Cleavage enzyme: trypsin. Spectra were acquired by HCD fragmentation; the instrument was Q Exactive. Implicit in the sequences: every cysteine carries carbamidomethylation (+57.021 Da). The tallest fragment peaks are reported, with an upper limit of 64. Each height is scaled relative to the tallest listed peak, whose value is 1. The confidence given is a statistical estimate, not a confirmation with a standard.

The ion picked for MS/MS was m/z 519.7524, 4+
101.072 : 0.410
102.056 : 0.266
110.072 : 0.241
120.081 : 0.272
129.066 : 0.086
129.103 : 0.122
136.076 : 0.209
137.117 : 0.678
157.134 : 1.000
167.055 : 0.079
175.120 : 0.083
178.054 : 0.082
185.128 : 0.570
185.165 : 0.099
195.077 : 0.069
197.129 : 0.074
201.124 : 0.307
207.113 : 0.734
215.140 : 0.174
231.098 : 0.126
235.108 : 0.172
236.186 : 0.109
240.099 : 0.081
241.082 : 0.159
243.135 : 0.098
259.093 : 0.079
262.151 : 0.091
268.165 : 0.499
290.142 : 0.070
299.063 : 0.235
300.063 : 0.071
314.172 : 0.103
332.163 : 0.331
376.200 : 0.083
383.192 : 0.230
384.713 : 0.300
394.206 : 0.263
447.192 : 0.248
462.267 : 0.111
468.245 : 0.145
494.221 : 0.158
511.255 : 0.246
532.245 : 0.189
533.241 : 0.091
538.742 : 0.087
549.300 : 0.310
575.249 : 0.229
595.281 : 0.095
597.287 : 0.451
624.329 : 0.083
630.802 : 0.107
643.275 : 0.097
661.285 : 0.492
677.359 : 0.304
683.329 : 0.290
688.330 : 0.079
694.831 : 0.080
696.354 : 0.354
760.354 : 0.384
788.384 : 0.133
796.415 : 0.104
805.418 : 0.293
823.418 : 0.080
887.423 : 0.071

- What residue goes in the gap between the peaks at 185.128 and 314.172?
  The observed gap, 129.044, agrees with the residue mass of glutamate (E), 129.043.

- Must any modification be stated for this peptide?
  Yes, the peptide bears a heavy SILAC label on K7, oxidation on M16 and a heavy SILAC label on R17.

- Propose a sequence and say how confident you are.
  ALEEETK[+8.0142]NHEAQIQDM[+15.9949]R[+10.0083] (99%)

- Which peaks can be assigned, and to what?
    101.07 immonium Q
  102.06 immonium E
  110.07 immonium H
  157.13 a2
  185.13 b2
  268.17 y2-CH4SO
  314.17 b3
  332.16 y2
  383.19 y3-CH4SO
  447.19 y3
  575.25 y4
  595.28 b10++
  630.80 b11++
  688.33 y5
  694.83 b12++
  887.42 y7

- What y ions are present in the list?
  y2, y3, y4, y5 and y7.

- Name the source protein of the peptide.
  Myosin-10 (MYH10, P35580, Homo sapiens), residues 1182 to 1198.

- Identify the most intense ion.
  m/z 157.134 corresponds to a2, i.e. the first 2 residues (AL), charge 1+, minus CO.